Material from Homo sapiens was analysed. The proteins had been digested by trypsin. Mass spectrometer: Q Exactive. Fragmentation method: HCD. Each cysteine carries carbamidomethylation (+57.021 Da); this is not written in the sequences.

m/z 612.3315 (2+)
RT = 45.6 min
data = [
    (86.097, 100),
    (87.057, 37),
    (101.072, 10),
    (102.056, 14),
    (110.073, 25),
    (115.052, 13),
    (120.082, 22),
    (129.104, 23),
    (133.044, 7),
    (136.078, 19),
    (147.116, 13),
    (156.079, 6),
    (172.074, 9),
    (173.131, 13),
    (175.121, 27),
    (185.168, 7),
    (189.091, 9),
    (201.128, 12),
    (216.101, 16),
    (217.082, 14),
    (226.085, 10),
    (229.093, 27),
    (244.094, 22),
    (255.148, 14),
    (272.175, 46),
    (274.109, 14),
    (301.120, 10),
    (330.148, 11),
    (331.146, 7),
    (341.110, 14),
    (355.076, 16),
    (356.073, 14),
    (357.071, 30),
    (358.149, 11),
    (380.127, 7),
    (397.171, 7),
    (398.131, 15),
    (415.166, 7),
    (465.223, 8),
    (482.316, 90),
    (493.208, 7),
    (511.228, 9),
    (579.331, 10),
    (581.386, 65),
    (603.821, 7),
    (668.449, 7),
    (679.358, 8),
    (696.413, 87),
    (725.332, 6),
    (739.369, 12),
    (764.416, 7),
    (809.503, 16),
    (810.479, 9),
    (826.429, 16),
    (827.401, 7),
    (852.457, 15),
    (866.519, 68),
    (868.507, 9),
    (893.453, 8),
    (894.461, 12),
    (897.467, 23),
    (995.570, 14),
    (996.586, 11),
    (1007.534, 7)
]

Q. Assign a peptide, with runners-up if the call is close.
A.
  GGNEGIDVPIPR | almost certain, 99%

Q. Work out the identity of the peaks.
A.
86.10	immonium L/I
87.06	a2+
102.06	immonium E
115.05	b2+
172.07	internal GN
175.12	y1+
216.10	internal NE-CO
226.09	internal NE-H2O
244.09	internal NE
255.15	y2-NH3+
272.18	y2+
301.12	internal GNE
341.11	b4-NH3+
415.17	b5+
482.32	y4+
511.23	b6-NH3+
581.39	y5+
603.82	p-NH3++
696.41	y6+
809.50	y7+
866.52	y8+
995.57	y9+